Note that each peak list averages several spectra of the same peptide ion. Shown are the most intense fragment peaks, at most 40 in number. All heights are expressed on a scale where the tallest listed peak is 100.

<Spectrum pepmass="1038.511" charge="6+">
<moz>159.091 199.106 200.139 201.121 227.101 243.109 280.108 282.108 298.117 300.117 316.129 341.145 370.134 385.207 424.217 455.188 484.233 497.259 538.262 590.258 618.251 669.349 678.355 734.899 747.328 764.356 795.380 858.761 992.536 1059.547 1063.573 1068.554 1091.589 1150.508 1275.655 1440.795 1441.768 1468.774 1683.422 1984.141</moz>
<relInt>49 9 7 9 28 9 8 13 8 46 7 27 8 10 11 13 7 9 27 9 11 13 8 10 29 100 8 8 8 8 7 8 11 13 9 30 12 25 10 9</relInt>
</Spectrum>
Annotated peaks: 764.36: y6 | 159.09: W immonium | 300.12: int. PSD | 1440.80: a13 | 747.33: y6-NH3 | 227.10: int. EP | 341.15: int. PEN | 538.26: y4 | 1468.77: b13 | 1150.51: y10 | 669.35: b12-H2O++ | 455.19: int. PENN | 282.11: int. PSD-H2O | 424.22: y3 | 1091.59: b10 | 618.25: int. PENNY | 734.90: b13++ | 243.11: int. NQ | 201.12: int. SL | 199.11: int. EP-CO | 992.54: b9 | 298.12: int. EW-H2O | 678.36: b12++ | 484.23: int. PSDIA | 316.13: int. EW | 200.14: b2
Candidate: AKGQPREPQVYTLPPSREEM(+15.99)TKNQVSLTC(+57.02)LVKGFYPSDIAVEWESNGQPENNYK
Confidence in the match: 35%
Next best: AKGQPREPQVYTLPPSREEMTKNQVSLTC(+57.02)LVKGFYPSDIAVEW(+15.99)ESNGQPENNYK [15%]; none of these [50%]
The fragments leave the site open.

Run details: How were the ions fragmented? By HCD.